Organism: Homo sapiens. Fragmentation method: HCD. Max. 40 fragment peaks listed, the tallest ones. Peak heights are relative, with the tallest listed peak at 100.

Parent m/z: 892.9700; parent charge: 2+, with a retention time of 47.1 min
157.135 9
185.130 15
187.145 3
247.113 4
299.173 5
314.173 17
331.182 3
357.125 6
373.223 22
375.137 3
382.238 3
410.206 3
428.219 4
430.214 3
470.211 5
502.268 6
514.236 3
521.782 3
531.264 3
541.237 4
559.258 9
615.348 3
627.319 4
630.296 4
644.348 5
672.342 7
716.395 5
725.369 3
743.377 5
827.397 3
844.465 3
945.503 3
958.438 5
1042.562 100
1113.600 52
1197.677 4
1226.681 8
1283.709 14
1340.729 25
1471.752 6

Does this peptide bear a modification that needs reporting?
No, nothing to report.

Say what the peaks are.
373.22 (y3), 502.27 (y4), 615.35 (y5), 716.40 (y6), 844.47 (y7), 945.50 (y8), 1042.56 (y9), 521.78 (y9 2+), 1113.60 (y10), 1226.68 (y11), 1283.71 (y12), 1340.73 (y13), 1471.75 (y14), 185.13 (b2), 314.17 (b3), 559.26 (b6), 672.34 (b7), 743.38 (b8), 725.37 (b8-H2O), 157.14 (a2), 531.26 (a6), 644.35 (a7), 299.17 (int(GGLA)), 375.14 (int(EMGG)), 428.22 (int(PTQT))

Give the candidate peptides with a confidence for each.
ALEMGGLAPTQTLEPTR (secure)

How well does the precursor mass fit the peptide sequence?
Taking 892.9642 as the calculated m/z, the error equals +6.5 ppm.

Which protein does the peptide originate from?
Glutamate receptor ionotropic, delta-1 (GRID1, Q9ULK0), residues 902 to 918.